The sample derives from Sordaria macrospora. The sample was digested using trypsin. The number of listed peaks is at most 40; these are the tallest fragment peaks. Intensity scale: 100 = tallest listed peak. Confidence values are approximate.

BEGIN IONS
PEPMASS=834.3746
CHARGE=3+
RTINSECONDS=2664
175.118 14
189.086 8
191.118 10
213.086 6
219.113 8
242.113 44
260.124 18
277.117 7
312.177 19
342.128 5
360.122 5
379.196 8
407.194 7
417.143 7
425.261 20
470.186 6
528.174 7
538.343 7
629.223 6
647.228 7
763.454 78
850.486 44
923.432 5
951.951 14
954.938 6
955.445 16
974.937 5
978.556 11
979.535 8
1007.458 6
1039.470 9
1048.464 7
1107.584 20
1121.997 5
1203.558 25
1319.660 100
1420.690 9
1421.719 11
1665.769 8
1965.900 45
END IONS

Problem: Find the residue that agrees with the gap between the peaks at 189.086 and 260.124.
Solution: Peak-to-peak difference 71.038; matches alanine (A), residue mass 71.037.

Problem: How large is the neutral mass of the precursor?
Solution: (m/z − 1.00728) × 3 = 2500.102 Da.

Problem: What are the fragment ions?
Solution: 1319.660 y11 | 763.454 y6 | 1965.900 y17 | 850.486 y7 | 242.113 b3-H2O | 425.261 y3 | 1107.584 y9 | 312.177 y2 | 260.124 b3 | 175.118 y1 | 191.118 int. AF-CO | 219.113 int. AF | 379.196 a4 | 189.086 b2 | 407.194 b4 | 277.117 int. FE | 538.343 y4 | 417.143 int. GPM[Oxidation]D | 213.086 int. PD | 954.938 y16++ | 470.186 int. PDEQ | 360.122 int. PM[Oxidation]D | 974.937 y17-NH3++ | 342.128 int. PDE

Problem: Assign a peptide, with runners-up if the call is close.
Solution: STAFEGPM[Oxidation]DETPDEQSPQILHR
Conf.: fairly confident, 90%
Close rivals: none

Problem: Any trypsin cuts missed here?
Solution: Zero missed sites.

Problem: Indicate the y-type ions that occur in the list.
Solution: y1, y2, y3, y4, y6, y7, y9, y11, y16 and y17.

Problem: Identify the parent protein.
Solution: Globin-sensor domain-containing protein (SMACR_00294, A0A8S9A5U9), residues 85 to 106.

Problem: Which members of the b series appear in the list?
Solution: b2, b3 and b4.